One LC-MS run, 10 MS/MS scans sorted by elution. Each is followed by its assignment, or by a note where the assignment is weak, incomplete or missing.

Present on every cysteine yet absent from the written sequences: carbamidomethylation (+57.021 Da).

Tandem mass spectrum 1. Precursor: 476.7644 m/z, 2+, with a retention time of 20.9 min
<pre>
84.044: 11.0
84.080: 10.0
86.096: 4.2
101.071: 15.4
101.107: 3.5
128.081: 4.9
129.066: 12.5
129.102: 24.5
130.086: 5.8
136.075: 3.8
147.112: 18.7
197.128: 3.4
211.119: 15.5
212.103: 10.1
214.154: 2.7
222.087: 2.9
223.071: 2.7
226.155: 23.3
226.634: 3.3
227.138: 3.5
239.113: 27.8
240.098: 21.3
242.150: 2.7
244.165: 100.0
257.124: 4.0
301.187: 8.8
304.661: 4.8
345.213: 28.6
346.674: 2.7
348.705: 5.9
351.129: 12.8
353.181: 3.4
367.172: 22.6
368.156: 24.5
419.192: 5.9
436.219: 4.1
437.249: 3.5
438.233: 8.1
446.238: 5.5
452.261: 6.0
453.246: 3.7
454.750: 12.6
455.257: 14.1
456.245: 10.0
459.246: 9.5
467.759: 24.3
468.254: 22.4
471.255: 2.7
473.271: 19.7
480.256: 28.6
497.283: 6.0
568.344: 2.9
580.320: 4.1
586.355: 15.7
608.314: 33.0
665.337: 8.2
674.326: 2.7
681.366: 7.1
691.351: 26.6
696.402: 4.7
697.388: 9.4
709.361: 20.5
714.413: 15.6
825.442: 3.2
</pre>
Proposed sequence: not identified
Neutral mass: 951.514 Da

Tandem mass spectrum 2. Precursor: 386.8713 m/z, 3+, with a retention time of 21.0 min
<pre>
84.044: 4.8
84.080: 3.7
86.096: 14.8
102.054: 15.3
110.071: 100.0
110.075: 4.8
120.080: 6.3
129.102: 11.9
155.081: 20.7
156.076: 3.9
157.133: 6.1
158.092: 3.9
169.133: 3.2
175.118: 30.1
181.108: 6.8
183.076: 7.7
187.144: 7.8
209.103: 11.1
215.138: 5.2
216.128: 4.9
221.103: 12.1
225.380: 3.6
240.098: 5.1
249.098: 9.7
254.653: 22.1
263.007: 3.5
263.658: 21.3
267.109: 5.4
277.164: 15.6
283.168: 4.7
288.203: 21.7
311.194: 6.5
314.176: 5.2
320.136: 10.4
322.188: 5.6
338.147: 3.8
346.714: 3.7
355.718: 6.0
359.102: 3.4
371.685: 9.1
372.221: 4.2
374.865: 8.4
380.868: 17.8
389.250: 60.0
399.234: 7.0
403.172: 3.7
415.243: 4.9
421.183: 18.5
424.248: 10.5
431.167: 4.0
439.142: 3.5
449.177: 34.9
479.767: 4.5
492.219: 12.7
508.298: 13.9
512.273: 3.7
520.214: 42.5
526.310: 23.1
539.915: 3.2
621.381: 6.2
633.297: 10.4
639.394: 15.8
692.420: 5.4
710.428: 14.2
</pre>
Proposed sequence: EAE[Dehydrated]HALHTLR
Conf.: 75%
Also possible: E[Dehydrated]AEHALHTLR, probability 10%
The site of the modification is ambiguous.
Neutral mass: 1157.592 Da
Labelled peaks, assuming the first: {"110.071": "immonium H", "389.250": "y3", "520.214": "b5", "449.177": "b4", "175.118": "y1", "526.310": "y4", "254.653": "y4-18^2", "288.203": "y2", "263.658": "y4^2", "421.183": "a4", "380.868": "p-18^3", "639.394": "y5", "102.054": "a1", "86.096": "immonium L/I", "710.428": "y6", "508.298": "y4-18", "492.219": "a5", "221.103": "internal E[Dehydrated]H-28", "209.103": "internal HA", "424.248": "y7^2", "633.297": "b6", "320.136": "internal AE[Dehydrated]H", "249.098": "internal E[Dehydrated]H", "187.144": "internal TL-28", "183.076": "b2-18", "181.108": "internal HA-28", "311.194": "y5-18^2", "621.381": "y5-18", "355.718": "y6^2", "322.188": "internal HAL", "692.420": "y6-18", "215.138": "internal TL", "415.243": "y7-18^2", "84.044": "immonium E-18", "283.168": "y7^3", "479.767": "y8^2", "372.221": "y3-17", "431.167": "b4-18", "158.092": "y1-17", "346.714": "y6-18^2"}

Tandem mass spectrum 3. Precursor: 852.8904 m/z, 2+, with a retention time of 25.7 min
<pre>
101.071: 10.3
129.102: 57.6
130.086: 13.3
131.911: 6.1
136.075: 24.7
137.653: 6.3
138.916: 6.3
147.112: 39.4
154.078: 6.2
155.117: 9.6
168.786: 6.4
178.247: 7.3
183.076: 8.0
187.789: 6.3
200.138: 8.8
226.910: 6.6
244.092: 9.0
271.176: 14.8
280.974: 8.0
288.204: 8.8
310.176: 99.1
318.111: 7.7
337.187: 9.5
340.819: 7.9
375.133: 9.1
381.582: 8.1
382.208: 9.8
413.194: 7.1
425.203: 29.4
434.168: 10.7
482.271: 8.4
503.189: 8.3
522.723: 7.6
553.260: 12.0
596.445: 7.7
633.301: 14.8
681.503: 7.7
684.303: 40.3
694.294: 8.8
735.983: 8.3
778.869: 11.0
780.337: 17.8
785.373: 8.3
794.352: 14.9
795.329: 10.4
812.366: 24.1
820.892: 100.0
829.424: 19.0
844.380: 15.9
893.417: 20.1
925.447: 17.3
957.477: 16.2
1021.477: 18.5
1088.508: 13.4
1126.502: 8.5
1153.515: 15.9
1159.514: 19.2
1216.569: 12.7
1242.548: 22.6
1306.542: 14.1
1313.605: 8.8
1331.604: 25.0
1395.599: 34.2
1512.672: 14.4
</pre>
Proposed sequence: KAAQM[Oxidation]AM[Dioxidation]IQMQDYK
Conf.: 85%
PTMs: oxidation on M5 and dioxidation on M7
Molecular formula: C70H117N19O24S3
Explained intensity: 75%
Bonds covered: 11 of 13
Neutral mass: 1703.766 Da
Labelled peaks: {"820.892": "p-64^2", "310.176": "y2", "129.102": "y1-18", "684.303": "y5", "147.112": "y1", "1395.599": "b12", "425.203": "y3", "1331.604": "b12-64", "136.075": "immonium Y", "812.366": "y6", "1242.548": "y10-64", "893.417": "b8", "1159.514": "y9", "829.424": "b8-64", "1021.477": "b9", "780.337": "b7", "925.447": "y7", "957.477": "b9-64", "844.380": "p-17^2", "794.352": "y6-18", "271.176": "b3", "1512.672": "y13-64", "1306.542": "y10", "130.086": "y1-17", "553.260": "y4", "795.329": "y6-17", "101.071": "immonium Q", "382.208": "b4-17", "375.133": "internal MQD", "244.092": "internal QD", "200.138": "b2", "482.271": "b5-64", "503.189": "internal QMQD"}

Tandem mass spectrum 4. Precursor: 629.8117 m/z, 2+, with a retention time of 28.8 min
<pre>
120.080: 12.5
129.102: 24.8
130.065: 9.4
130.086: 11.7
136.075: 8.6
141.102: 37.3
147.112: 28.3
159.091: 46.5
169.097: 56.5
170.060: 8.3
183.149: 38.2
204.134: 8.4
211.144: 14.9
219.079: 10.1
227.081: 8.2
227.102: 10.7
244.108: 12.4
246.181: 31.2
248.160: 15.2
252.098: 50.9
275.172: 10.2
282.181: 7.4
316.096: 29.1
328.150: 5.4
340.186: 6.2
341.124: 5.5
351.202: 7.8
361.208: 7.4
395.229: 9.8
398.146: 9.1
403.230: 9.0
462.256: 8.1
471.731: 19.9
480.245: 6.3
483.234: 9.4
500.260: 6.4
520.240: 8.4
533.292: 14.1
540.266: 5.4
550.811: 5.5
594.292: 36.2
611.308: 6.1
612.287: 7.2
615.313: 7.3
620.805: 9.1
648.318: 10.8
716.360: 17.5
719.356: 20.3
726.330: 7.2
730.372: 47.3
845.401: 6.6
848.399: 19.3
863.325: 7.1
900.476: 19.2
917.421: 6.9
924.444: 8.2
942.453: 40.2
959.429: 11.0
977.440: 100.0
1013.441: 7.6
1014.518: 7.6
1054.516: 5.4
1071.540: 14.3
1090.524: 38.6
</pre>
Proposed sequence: none found
Neutral mass: 1257.609 Da

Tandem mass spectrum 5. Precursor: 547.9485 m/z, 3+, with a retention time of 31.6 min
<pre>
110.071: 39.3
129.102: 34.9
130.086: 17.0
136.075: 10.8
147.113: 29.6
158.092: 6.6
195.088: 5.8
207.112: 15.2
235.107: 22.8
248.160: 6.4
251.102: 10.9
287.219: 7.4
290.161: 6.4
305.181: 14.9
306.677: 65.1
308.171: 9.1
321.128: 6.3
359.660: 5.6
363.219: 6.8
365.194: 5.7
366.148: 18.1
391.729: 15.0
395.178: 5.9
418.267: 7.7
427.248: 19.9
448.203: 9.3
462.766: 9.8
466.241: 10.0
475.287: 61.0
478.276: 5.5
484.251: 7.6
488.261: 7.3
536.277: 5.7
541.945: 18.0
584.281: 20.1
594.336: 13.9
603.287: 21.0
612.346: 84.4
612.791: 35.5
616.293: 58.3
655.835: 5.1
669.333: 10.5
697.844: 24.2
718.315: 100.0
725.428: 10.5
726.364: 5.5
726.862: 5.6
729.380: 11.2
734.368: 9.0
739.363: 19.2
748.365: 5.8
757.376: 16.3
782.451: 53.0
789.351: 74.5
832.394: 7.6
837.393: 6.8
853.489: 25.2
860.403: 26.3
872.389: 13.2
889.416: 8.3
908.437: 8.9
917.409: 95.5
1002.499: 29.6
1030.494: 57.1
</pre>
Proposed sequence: RLW[Dioxidation]DDAAGIHGLGTK
Conf.: 85%
PTMs: dioxidation on W3
Molecular formula: C71H112N22O23
Explained intensity: 78%
Bonds covered: 12 of 14
Neutral mass: 1640.824 Da
Labelled peaks: {"718.315": "b5", "917.409": "b8", "612.346": "y6", "789.351": "b6", "306.677": "y6^2", "475.287": "y5", "1030.494": "b9", "782.451": "y8", "110.071": "immonium H", "612.791": "b11^2", "129.102": "y1-18", "1002.499": "a9", "147.113": "y1", "853.489": "y9", "697.844": "b13^2", "603.287": "b4", "584.281": "b10^2", "427.248": "y9^2", "739.363": "b14-18^2", "541.945": "p-18^3", "130.086": "y1-17", "391.729": "y8^2", "305.181": "y3", "594.336": "y6-18", "725.428": "y7", "669.333": "b12^2", "462.766": "y10^2", "308.171": "internal GIH", "734.368": "y14-18^2", "889.416": "a8", "418.267": "y4", "488.261": "b3", "363.219": "y7^2", "248.160": "y2", "395.178": "b6^2", "748.365": "b14^2", "195.088": "internal HG", "365.194": "internal GIHG", "359.660": "b5^2"}

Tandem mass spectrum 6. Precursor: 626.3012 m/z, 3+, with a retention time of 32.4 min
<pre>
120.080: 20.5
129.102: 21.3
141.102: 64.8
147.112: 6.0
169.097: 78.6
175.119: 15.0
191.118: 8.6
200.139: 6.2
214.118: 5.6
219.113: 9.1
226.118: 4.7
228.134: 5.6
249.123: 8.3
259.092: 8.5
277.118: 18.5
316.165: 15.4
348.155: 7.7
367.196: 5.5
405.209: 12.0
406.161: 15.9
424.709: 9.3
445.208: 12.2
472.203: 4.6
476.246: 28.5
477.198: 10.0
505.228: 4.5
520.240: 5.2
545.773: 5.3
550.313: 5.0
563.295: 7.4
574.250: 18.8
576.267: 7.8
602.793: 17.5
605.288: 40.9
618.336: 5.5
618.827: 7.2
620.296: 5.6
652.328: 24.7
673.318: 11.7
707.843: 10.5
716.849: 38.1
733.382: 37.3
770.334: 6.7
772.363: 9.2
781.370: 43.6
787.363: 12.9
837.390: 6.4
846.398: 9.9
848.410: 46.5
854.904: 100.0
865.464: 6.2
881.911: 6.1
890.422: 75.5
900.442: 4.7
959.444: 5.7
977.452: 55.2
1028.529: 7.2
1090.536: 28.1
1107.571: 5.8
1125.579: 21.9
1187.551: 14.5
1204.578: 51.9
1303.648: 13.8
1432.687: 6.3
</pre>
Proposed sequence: PAFEEVNLEDKEATER
Conf.: 99%
PTMs: none
Molecular formula: C80H125N21O31
Explained intensity: 90%
Bonds covered: 14 of 15
Neutral mass: 1875.882 Da
Labelled peaks: {"854.904": "y14^2", "169.097": "b2", "890.422": "y15^2", "141.102": "a2", "977.452": "y8", "1204.578": "y10", "848.410": "y7", "781.370": "y13^2", "605.288": "y5", "716.849": "y12^2", "733.382": "y6", "476.246": "y4", "1090.536": "y9", "652.328": "y11^2", "120.080": "immonium F", "574.250": "b5", "277.118": "internal FE", "602.793": "y10^2", "406.161": "internal FEE", "316.165": "b3", "175.119": "y1", "1187.551": "y10-17", "1303.648": "y11", "787.363": "b7", "445.208": "b4", "405.209": "y3", "673.318": "b6", "707.843": "y12-18^2", "477.198": "internal AFEE", "846.398": "y14-17^2", "424.709": "y7^2", "772.363": "y13-18^2", "219.113": "internal AF", "191.118": "internal AF-28", "259.092": "internal EE", "249.123": "internal FE-28", "348.155": "internal AFE", "770.334": "b7-17", "1432.687": "y12", "200.139": "internal NL-28", "881.911": "y15-17^2", "959.444": "y8-18", "214.118": "internal VN", "228.134": "internal NL", "620.296": "p-18^3", "367.196": "y6^2", "545.773": "y9^2", "900.442": "b8", "472.203": "internal EEVN", "505.228": "internal FEEV"}

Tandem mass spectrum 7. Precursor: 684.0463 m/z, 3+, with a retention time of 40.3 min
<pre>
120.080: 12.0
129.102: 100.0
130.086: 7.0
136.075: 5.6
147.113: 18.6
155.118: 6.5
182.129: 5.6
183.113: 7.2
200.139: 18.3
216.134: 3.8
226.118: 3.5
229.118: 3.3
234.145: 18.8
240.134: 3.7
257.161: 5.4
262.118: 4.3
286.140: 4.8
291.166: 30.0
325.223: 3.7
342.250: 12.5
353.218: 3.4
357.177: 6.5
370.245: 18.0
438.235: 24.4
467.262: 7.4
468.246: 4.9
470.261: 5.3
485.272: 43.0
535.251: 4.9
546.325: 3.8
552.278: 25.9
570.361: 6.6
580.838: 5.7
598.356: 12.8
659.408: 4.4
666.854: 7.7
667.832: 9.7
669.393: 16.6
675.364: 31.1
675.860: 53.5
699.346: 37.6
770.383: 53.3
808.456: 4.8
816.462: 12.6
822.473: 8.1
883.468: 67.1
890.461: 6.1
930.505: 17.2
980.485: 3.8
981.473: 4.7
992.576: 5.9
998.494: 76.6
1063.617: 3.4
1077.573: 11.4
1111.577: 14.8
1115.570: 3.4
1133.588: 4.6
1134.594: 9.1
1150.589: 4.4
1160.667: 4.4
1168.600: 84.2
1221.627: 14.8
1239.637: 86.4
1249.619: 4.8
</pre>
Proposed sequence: IN[Deamidated]GKFESLPAGIYIVDGKK
Conf.: 90%
PTMs: deamidation on N2
Molecular formula: C95H152N22O28
Explained intensity: 18%
Bonds covered: 10 of 18
Neutral mass: 2049.117 Da
Labelled peaks: {"129.102": "y1-18", "147.113": "y1", "120.080": "immonium F", "822.473": "y7", "130.086": "y1-17", "890.461": "b8", "992.576": "y9", "580.838": "y11^2", "136.075": "immonium Y", "286.140": "b3", "659.408": "y6", "1160.667": "y11", "546.325": "y5", "1115.570": "b11", "1063.617": "y10", "229.118": "b2"}

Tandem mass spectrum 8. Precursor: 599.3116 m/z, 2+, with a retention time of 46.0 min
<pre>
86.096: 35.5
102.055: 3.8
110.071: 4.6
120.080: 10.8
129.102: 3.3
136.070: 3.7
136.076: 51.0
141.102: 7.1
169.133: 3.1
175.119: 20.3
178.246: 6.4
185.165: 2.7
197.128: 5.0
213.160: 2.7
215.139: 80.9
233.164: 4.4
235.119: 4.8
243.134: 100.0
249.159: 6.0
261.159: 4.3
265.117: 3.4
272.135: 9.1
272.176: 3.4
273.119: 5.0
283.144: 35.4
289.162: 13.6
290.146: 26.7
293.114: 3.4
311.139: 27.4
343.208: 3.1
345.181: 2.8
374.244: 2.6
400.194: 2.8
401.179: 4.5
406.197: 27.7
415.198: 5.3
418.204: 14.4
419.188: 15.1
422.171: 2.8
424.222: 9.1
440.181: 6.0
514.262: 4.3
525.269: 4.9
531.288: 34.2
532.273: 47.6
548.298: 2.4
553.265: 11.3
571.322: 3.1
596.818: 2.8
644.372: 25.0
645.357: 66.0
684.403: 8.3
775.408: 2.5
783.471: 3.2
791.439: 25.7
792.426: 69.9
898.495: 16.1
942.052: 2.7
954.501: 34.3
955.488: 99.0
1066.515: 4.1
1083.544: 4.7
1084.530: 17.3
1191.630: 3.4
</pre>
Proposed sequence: LEYFILEN[Deamidated]R
Conf.: 80%
Neutral mass: 1196.609 Da
Labelled peaks: {"243.134": "b2", "955.488": "y7", "215.139": "a2", "792.426": "y6", "645.357": "y5", "136.076": "immonium Y", "532.273": "y4", "86.096": "immonium L/I", "283.144": "internal YF-28", "406.197": "b3", "311.139": "internal YF", "290.146": "y2", "175.119": "y1", "1084.530": "y8", "419.188": "y3", "553.265": "b4", "120.080": "immonium F", "272.135": "y2-18", "424.222": "internal YFI", "440.181": "internal EYF", "273.119": "y2-17", "525.269": "a4", "401.179": "y3-18", "233.164": "internal FI-28", "261.159": "internal FI", "514.262": "y4-18", "1066.515": "y8-18", "102.055": "immonium E", "293.114": "internal EY", "265.117": "internal EY-28", "422.171": "internal EYF-18", "374.244": "internal FIL"}

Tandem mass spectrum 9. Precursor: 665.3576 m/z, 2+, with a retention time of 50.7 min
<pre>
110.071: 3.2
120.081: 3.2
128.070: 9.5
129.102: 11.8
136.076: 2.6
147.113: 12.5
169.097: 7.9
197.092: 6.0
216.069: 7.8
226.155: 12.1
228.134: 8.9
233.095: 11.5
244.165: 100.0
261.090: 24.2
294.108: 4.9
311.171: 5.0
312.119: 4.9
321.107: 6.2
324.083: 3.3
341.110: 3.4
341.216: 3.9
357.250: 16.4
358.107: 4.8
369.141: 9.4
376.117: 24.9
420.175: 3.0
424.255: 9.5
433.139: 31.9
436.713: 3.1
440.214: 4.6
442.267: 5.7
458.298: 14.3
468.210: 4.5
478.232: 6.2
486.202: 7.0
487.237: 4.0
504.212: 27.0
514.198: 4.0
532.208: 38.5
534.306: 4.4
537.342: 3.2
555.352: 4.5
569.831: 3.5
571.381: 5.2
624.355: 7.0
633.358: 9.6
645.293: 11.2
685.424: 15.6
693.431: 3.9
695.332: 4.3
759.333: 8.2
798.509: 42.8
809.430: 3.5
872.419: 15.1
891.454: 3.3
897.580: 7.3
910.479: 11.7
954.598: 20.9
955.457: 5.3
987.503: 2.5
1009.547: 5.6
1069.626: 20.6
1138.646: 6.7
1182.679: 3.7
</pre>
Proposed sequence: [Delta:H(2)C(2)]-M[Oxidation]SDGVLNITLPK
Conf.: 80%
Neutral mass: 1328.701 Da
Labelled peaks: {"244.165": "y2", "798.509": "y7", "532.208": "b5", "433.139": "b4", "504.212": "a5", "376.117": "b3", "261.090": "b2", "954.598": "y9", "1069.626": "y10", "357.250": "y3", "685.424": "y6", "872.419": "b8", "458.298": "y4", "147.113": "y1", "226.155": "y2-18", "129.102": "y1-18", "233.095": "a2", "645.293": "b6", "633.358": "p-64^2", "369.141": "b4-64", "228.134": "internal LN", "759.333": "b7", "897.580": "y8", "1138.646": "y11-18", "197.092": "b2-64", "442.267": "internal LNIT", "955.457": "b9-18", "571.381": "y5", "312.119": "b3-64", "358.107": "b3-18", "468.210": "b5-64", "695.332": "b7-64", "514.198": "b5-18", "341.216": "internal LNI", "569.831": "y11-18^2"}

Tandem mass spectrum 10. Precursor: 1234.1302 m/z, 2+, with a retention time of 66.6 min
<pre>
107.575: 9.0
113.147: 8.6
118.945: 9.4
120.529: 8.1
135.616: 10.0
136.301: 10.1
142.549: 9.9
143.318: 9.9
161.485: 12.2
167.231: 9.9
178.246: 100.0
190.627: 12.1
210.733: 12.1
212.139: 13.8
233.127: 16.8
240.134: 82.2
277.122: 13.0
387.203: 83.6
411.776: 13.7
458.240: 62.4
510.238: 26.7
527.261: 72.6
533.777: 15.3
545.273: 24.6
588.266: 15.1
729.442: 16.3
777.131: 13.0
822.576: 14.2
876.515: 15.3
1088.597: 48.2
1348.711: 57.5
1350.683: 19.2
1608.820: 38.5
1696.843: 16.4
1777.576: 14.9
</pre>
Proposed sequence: [Delta:H(2)C(2)]-VNFASVQSPYPYPDFLDLQLK
Conf.: 40%
Neutral mass: 2466.246 Da
Labelled peaks: {"387.203": "b3", "240.134": "b2", "527.261": "b5-18", "458.240": "b4", "1348.711": "y11", "1088.597": "y9", "1608.820": "y13", "545.273": "b5", "729.442": "y6", "876.515": "y7", "588.266": "internal PDFLD", "212.139": "a2"}

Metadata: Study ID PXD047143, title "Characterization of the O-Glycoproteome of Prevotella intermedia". The biological source of the sample is Prevotella intermedia ATCC 25611 = DSM 20706. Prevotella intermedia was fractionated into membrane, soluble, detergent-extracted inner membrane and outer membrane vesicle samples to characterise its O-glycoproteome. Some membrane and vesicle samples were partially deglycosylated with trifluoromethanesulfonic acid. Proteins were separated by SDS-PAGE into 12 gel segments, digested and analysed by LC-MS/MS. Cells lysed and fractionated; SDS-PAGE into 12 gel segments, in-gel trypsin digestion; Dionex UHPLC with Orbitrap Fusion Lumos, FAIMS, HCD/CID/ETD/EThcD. The sample: strain: ATCC 25611. Protease: trypsin. Data were collected on Orbitrap Fusion Lumos.